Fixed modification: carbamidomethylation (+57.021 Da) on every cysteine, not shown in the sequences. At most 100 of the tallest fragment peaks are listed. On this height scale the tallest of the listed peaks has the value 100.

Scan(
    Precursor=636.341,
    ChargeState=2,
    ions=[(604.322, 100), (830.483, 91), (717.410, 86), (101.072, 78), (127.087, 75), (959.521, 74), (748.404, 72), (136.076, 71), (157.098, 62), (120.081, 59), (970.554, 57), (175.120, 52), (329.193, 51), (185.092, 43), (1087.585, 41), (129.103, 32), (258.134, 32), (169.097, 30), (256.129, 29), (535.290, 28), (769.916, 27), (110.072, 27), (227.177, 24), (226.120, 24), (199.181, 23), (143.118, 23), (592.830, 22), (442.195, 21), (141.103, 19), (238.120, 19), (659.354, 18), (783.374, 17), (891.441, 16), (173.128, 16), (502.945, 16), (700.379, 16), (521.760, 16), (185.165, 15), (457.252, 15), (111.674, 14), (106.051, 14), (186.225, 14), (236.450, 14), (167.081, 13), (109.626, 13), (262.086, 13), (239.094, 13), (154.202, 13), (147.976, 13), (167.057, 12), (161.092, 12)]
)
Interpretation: SPQELLFQPGR
Chance of being right: 99%
Modifications: none
Formula: C57H90N16O17
Monoisotopic mass: 1270.6670 Da
Backbone bonds with an ion: 9 of 10
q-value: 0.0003
Protein match: Helicase ATP-binding domain-containing protein (PA2732, Q9I0B0)
Protein positions: 195-205
Organism: Pseudomonas aeruginosa
Observed mass: 1270.667 Da
Residues the ladder does not order: P9-G10
Annotation:
mz,ion
101.072,imm. Q
120.081,imm. F
157.098,a2
167.081,b2-H2O
175.120,y1
185.092,b2
199.181,int LL-CO
226.120,int PQ
227.177,int LL
329.193,y3
442.195,b4
457.252,y4
535.290,y9-H2O(2+)
592.830,y10(2+)
604.322,y5
700.379,y6-NH3
717.410,y6
830.483,y7
959.521,y8
1087.585,y9

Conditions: Sample organism: Pseudomonas aeruginosa BWHPSA046. Target proteins of the cyclophostin/cyclipostin analog inhibitor probe CyC32yne were captured from a total lysate of Pseudomonas aeruginosa PAO1 by click-chemistry activity-based protein profiling. Probe-treated lysate was compared with a DMSO control lysate by label-free proteomics. Sample conditions: strain: PAO1; material: total cell lysate; extract: streptavidin enrichment of desthiobiotin-clicked proteins. Protease for the digest: trypsin. For these measurements the instrument was Q Exactive Plus. Fragment m/z values are singly charged equivalents where a charge could be assigned, and as recorded otherwise.